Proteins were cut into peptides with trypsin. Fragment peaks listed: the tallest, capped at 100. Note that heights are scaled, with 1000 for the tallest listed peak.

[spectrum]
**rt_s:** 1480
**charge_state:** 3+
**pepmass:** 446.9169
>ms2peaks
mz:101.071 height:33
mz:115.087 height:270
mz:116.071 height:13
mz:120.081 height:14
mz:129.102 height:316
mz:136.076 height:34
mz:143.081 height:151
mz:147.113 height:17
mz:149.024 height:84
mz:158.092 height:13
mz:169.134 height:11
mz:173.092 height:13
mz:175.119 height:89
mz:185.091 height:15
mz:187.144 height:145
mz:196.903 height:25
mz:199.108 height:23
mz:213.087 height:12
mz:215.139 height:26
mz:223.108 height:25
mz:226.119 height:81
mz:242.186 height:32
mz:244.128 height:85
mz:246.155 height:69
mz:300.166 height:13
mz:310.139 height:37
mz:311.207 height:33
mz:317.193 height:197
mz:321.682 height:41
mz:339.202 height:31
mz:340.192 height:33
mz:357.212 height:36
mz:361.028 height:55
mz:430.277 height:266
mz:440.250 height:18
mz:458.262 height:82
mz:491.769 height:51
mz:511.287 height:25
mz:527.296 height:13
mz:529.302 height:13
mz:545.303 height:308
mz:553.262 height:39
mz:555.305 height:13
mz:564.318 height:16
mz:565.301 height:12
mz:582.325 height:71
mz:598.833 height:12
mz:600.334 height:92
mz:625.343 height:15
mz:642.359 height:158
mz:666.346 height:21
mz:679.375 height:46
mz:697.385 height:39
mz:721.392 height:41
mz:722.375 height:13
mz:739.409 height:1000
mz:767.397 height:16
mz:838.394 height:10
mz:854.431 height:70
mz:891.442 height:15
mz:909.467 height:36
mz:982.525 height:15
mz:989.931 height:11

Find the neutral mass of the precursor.
Using (m/z − 1.00728) × 3, the mass is 1337.729 Da.

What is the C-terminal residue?
That is arginine (R).

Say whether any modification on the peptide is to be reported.
Negative.

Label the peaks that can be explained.
115.087: a2 | 143.081: b2 | 158.092: y1-NH3 | 173.092: internal AT | 175.119: y1 | 185.091: internal DP-CO | 187.144: internal TI-CO | 213.087: internal DP | 215.139: internal TI | 226.119: b3-H2O | 242.186: internal IK | 244.128: b3 | 246.155: y2 | 300.166: y3-NH3 | 310.139: internal DPP | 317.193: y3 | 321.682: y6++ | 339.202: b4-H2O | 340.192: b7-H2O++ | 357.212: b4 | 430.277: y4 | 458.262: internal TIKD | 491.769: y9++ | 527.296: y5-H2O | 545.303: y5 | 565.301: internal PPDLAA | 582.325: b6-H2O | 598.833: y11++ | 600.334: b6 | 625.343: y12-H2O++ | 642.359: y6 | 679.375: b7-H2O | 697.385: b7 | 721.392: y7-H2O | 722.375: y7-NH3 | 739.409: y7 | 854.431: y8 | 909.467: b9 | 982.525: y9

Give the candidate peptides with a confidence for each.
AATIKDPPDLAAR, confident